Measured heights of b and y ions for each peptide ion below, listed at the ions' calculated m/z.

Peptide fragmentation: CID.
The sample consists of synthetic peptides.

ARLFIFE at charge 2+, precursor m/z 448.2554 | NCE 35
148.060 / 27 "y1"
228.146 / 4 "b2"
295.129 / 73 "y2"
301.195 / 2 "b5 2+"
341.230 / 1 "b3"
374.729 / 28 "b6 2+"
408.213 / 10 "y3"
412.737 / 4 "y6 2+"
488.298 / 13 "b4"
555.281 / 2 "y4"
601.382 / 83 "b5"
668.365 / 7 "y5"
748.450 / 100 "b6"

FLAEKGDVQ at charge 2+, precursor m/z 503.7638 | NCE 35
147.076 / 3 "y1"
246.145 / 2 "y2"
261.160 / 34 "b2"
332.197 / 6 "b3"
373.688 / 1 "y7 2+"
418.193 / 3 "y4"
430.230 / 2 "y8 2+"
430.729 / 2 "b8 2+"
461.239 / 5 "b4"
546.288 / 4 "y5"
589.334 / 3 "b5"
675.331 / 11 "y6"
746.368 / 100 "y7"
761.383 / 3 "b7"
859.452 / 3 "y8"
860.451 / 21 "b8"

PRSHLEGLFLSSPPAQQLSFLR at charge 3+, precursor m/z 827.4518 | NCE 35
341.193 / 2 "b3"
389.204 / 3 "b7 2+"
435.271 / 2 "y3"
445.746 / 5 "b8 2+"
446.256 / 1 "y7 2+"
478.252 / 2 "b4"
519.280 / 13 "b9 2+"
522.303 / 5 "y4"
530.301 / 4 "y9 2+"
575.822 / 30 "b10 2+"
578.827 / 100 "y10 2+"
591.336 / 2 "b5"
619.338 / 21 "b11 2+"
622.343 / 10 "y11 2+"
635.388 / 4 "y5"
662.854 / 70 "b12 2+"
665.859 / 3 "y12 2+"
711.380 / 14 "b13 2+"
720.379 / 5 "b6"
722.401 / 5 "y13 2+"
759.907 / 5 "b14 2+"
763.446 / 9 "y6"
777.400 / 4 "b7"
795.425 / 9 "b15 2+"
795.936 / 16 "y14 2+"
852.478 / 2 "y15 2+"
859.455 / 7 "b16 2+"
880.988 / 2 "y16 2+"
890.484 / 4 "b8"
891.505 / 5 "y7"
923.484 / 7 "b17 2+"
945.510 / 2 "y17 2+"
962.542 / 2 "y8"
980.026 / 5 "b18 2+"
1002.052 / 1 "y18 2+"
1023.542 / 5 "b19 2+"
1037.553 / 5 "b9"
1059.595 / 14 "y9"
1070.581 / 1 "y19 2+"
1097.076 / 2 "b20 2+"
1150.637 / 4 "b10"
1153.618 / 8 "b21 2+"
1156.647 / 55 "y10"
1192.148 / 1 "y21 2+"
1237.669 / 2 "b11"
1243.679 / 10 "y11"
1324.701 / 16 "b12"
1330.711 / 9 "y12"
1443.795 / 2 "y13"